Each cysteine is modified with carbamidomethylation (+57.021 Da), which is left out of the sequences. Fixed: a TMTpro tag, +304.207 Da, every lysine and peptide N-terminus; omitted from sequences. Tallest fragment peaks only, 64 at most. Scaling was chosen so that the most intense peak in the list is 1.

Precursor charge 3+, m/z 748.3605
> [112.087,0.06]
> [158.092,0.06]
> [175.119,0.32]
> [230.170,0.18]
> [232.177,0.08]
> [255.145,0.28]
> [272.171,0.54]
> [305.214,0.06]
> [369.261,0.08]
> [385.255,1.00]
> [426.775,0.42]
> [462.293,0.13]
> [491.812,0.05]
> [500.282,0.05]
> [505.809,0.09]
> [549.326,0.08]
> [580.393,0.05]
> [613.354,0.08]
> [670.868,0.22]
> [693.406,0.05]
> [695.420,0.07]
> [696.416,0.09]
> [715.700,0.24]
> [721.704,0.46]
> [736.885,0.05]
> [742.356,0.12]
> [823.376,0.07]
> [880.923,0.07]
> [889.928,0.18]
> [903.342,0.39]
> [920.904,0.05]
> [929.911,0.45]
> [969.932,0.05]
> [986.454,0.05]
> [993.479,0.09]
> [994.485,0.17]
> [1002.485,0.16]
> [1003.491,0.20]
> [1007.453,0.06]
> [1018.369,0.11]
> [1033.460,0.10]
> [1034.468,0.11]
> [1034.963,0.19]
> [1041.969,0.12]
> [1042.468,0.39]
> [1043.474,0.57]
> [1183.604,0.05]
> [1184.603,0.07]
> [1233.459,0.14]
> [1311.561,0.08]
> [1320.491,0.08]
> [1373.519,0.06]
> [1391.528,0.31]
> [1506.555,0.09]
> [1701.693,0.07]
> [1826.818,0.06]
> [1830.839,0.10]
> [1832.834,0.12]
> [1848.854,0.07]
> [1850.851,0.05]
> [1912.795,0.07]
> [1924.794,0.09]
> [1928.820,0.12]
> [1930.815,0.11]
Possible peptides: {"KDASSQDCY[+79.9663]DIPR": "99%"}
Modified residues: phosphorylation on Y9
Theoretical neutral mass: 2242.0586 Da
Precursor mass error: +0.5 ppm
Protein's organism: Homo sapiens
Fragment assignments:
> [112.087,0.06] [imm R-NH3]
> [158.092,0.06] [y1-NH3]
> [175.119,0.32] [y1]
> [230.170,0.18] [unknown]
> [232.177,0.08] [unknown]
> [255.145,0.28] [y2-NH3]
> [272.171,0.54] [y2]
> [305.214,0.06] [intact tag]
> [369.261,0.08] [b1(2+)]
> [385.255,1.00] [y3]
> [426.775,0.42] [b2(2+)]
> [462.293,0.13] [b3(2+)]
> [491.812,0.05] [unknown]
> [500.282,0.05] [y4]
> [505.809,0.09] [b4(2+)]
> [549.326,0.08] [b5(2+)]
> [580.393,0.05] [unknown]
> [613.354,0.08] [b6(2+)]
> [670.868,0.22] [b7(2+)]
> [693.406,0.05] [unknown]
> [695.420,0.07] [unknown]
> [696.416,0.09] [unknown]
> [715.700,0.24] [precursor-H3PO4(3+)]
> [721.704,0.46] [unknown]
> [736.885,0.05] [unknown]
> [742.356,0.12] [precursor-H2O(3+)]
> [823.376,0.07] [unknown]
> [880.923,0.07] [unknown]
> [889.928,0.18] [unknown]
> [903.342,0.39] [y6]
> [920.904,0.05] [b10-H2O(2+)]
> [929.911,0.45] [b10(2+)]
> [969.932,0.05] [unknown]
> [986.454,0.05] [b11(2+)]
> [993.479,0.09] [unknown]
> [994.485,0.17] [unknown]
> [1002.485,0.16] [unknown]
> [1003.491,0.20] [unknown]
> [1007.453,0.06] [unknown]
> [1018.369,0.11] [y7]
> [1033.460,0.10] [unknown]
> [1034.468,0.11] [unknown]
> [1034.963,0.19] [unknown]
> [1041.969,0.12] [unknown]
> [1042.468,0.39] [unknown]
> [1043.474,0.57] [unknown]
> [1183.604,0.05] [unknown]
> [1184.603,0.07] [unknown]
> [1233.459,0.14] [y9]
> [1311.561,0.08] [unknown]
> [1320.491,0.08] [y10]
> [1373.519,0.06] [y11-H2O]
> [1391.528,0.31] [y11]
> [1506.555,0.09] [y12]
> [1701.693,0.07] [unknown]
> [1826.818,0.06] [unknown]
> [1830.839,0.10] [unknown]
> [1832.834,0.12] [unknown]
> [1848.854,0.07] [unknown]
> [1850.851,0.05] [unknown]
> [1912.795,0.07] [unknown]
> [1924.794,0.09] [unknown]
> [1928.820,0.12] [unknown]
> [1930.815,0.11] [unknown]

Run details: The sample was obtained from Homo sapiens. Sample conditions: material: cultured cancer cells; medium: RPMI-1640 with 10% FBS; extract: phosphotyrosine peptide immunoprecipitation then Fe-NTA enrichment. The protease here was trypsin. Tandem mass spectra were obtained on Orbitrap Exploris 480 by means of HCD fragmentation.